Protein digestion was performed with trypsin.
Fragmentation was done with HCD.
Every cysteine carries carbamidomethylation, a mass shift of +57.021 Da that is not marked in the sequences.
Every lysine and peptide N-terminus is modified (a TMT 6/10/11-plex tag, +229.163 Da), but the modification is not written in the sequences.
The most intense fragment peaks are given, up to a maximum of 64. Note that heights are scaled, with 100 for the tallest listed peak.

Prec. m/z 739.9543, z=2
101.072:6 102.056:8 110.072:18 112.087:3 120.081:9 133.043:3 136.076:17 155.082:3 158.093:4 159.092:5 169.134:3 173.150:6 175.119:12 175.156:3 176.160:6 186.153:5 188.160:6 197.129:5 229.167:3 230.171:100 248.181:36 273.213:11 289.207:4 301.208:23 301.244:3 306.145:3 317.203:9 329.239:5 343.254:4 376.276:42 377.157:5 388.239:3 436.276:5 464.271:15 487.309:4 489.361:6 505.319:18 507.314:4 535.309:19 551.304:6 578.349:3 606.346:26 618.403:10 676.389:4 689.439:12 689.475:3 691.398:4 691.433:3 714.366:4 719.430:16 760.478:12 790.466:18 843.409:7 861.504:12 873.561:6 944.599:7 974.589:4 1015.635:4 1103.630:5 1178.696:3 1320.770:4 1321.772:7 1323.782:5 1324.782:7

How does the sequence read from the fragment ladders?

Precursor m/z 739.9543 at 2+ works out to 1477.894 Da neutral mass.

y-ion series, C-terminus onward, starting at 19.018 (water plus a proton):
y1 376.276: +357.258 = K(+229.16)
y2 505.319: +129.043 = E
y3 618.403: +113.084 = L/I
y4 689.439: +71.036 = A
y5 760.478: +71.039 = A
y6 873.561: +113.083 = L/I
y7 944.599: +71.038 = A
y8 1015.635: +71.036 = A
y9 1178.696: +163.061 = Y
Gap between the last y ion and the whole peptide (MH+): 300.21 = A with the terminal +229.16

Take a proton (1.007) as the start and read the b series from the N-terminus:
b1 301.208: +300.201 = A with the terminal +229.16
b2 464.271: +163.063 = Y
b3 535.309: +71.038 = A
b4 606.346: +71.037 = A
b5 719.430: +113.084 = L/I
b6 790.466: +71.036 = A
b7 861.504: +71.038 = A
b8 974.589: +113.085 = L/I
b9 1103.630: +129.041 = E
Taking water and the last b ion from MH+ leaves 357.26 = K(+229.16)

So the match is AYAALAALEK, and its mass works out to 1477.891 Da. The mass differences alone cannot distinguish L from I.

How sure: 0.99
Fragment annotation: 102.056 imm(E); 136.076 imm(Y); 230.171 whole tag; 273.213 a1; 301.208 b1; 306.145 int YAA; 376.276 y1; 436.276 a2; 464.271 b2; 487.309 y2-H2O; 505.319 y2; 507.314 a3; 535.309 b3; 578.349 a4; 606.346 b4; 618.403 y3; 689.439 y4; 691.433 a5; 719.430 b5; 760.478 y5; 790.466 b6; 861.504 b7; 873.561 y6; 944.599 y7; 974.589 b8; 1015.635 y8; 1103.630 b9; 1178.696 y9